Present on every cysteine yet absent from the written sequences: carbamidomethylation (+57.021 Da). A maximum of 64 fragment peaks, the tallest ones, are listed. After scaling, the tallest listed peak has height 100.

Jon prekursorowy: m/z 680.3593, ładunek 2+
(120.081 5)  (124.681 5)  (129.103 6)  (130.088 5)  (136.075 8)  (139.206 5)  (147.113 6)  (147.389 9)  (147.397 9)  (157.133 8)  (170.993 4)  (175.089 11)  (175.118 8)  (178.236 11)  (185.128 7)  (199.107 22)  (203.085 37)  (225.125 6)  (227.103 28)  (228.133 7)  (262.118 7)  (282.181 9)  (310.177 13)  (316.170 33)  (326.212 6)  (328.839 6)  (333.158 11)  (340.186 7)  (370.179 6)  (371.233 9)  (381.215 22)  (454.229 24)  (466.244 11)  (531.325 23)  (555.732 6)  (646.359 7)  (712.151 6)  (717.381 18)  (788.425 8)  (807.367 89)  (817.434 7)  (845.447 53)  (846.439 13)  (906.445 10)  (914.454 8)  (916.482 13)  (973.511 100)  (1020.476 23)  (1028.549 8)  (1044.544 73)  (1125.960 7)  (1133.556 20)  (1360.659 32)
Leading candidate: MALAGAGAADAALTR, high
Chemical formula: C56H98N18O19S
Mass error: +4.7 ppm
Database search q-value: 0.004
Protein: GATOR complex protein DEPDC5 isoform X1 (LOC113504386, A0A7E5WNV1)
Species: Trichoplusia ni
Stretches of unproven order: M1-A2, A11-T14
Peaks accounted for:
(120.081 5)(?)  (124.681 5)(?)  (129.103 6)(?)  (130.088 5)(?)  (136.075 8)(?)  (139.206 5)(?)  (147.113 6)(?)  (147.389 9)(?)  (147.397 9)(?)  (157.133 8)(int AL-CO)  (170.993 4)(?)  (175.089 11)(a(2))  (175.118 8)(y(1))  (178.236 11)(?)  (185.128 7)(int AL)  (199.107 22)(?)  (203.085 37)(b(2))  (225.125 6)(?)  (227.103 28)(?)  (228.133 7)(?)  (262.118 7)(?)  (282.181 9)(?)  (310.177 13)(?)  (316.170 33)(b(3))  (326.212 6)(?)  (328.839 6)(?)  (333.158 11)(?)  (340.186 7)(?)  (370.179 6)(?)  (371.233 9)(y(3)-H2O)  (381.215 22)(?)  (454.229 24)(?)  (466.244 11)(?)  (531.325 23)(y(5))  (555.732 6)(?)  (646.359 7)(y(6))  (712.151 6)(?)  (717.381 18)(y(7))  (788.425 8)(y(8))  (807.367 89)(?)  (817.434 7)(?)  (845.447 53)(y(9))  (846.439 13)(?)  (906.445 10)(?)  (914.454 8)(?)  (916.482 13)(y(10))  (973.511 100)(y(11))  (1020.476 23)(?)  (1028.549 8)(?)  (1044.544 73)(y(12))  (1125.960 7)(?)  (1133.556 20)(?)  (1360.659 32)(?)

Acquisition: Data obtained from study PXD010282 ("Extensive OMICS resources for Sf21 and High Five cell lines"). Species in the dataset: Spodoptera frugiperda and Trichoplusia ni. The sample: strain: High Five; material: cells; extract: tryptic peptides, high pH reversed-phase prefractionated; method: MaxQuant Andromeda peak list, HCD FTMS. The digest was prepared with trypsin. Multiply charged fragments may be listed at their singly charged m/z, since the data were charge-deconvoluted.